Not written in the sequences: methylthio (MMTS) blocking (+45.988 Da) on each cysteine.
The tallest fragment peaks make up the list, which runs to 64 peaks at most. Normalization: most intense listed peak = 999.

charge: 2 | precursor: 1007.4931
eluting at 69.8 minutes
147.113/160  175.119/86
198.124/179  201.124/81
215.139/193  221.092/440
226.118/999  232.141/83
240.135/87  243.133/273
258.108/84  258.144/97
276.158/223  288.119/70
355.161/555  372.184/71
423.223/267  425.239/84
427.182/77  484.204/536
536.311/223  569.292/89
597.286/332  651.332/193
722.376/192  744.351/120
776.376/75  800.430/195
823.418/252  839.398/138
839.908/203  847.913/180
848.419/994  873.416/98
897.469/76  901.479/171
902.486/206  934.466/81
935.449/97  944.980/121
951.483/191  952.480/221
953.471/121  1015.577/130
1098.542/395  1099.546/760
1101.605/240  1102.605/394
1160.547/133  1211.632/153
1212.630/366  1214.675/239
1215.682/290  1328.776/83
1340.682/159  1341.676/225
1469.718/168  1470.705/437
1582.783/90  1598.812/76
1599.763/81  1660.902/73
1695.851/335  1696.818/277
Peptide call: YGVPQEEIFQTADLFEK
Confidence: 0.99
Mods: none; Molecular formula: C93H136N20O30; Monoisotopic mass: 2012.9731 Da; Precursor mass error: -0.7 ppm; Intensity explained: 40%; Bond coverage: 14 of 16; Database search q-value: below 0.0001; Species: Diaphorina citri; Precursor neutral mass: 2012.972 Da; Order not shown by the fragments: Y1-G2, P4-Q5
Fragment ions: int. PQE at 355.161, int. PQEE at 484.204, b_2 at 221.092, y_9 at 1098.542, int. PQEEI at 597.286, y_3 at 423.223, y_7 at 823.418, y_11 iso1 at 1341.676, y_2 at 276.158, y_4 at 536.311, y_8 iso1 at 952.480, y_14-NH3 2+ iso1 at 839.908, y_5 at 651.332, y_6 at 722.376, y_8 at 951.483, y_14 2+ at 847.913, y_12 at 1469.718, y_1 at 147.113, y_11 at 1340.682, y_10 at 1211.632, y_14-NH3 2+ at 839.398, y_2-H2O at 258.144, y_8-NH3 at 934.466, y_15 2+ at 897.469, int. TAD at 288.119

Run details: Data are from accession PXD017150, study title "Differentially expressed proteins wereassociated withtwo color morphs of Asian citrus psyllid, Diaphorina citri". The analysed material came from Diaphorina citri. Digestion was done with trypsin. Spectra were acquired on Q Exactive.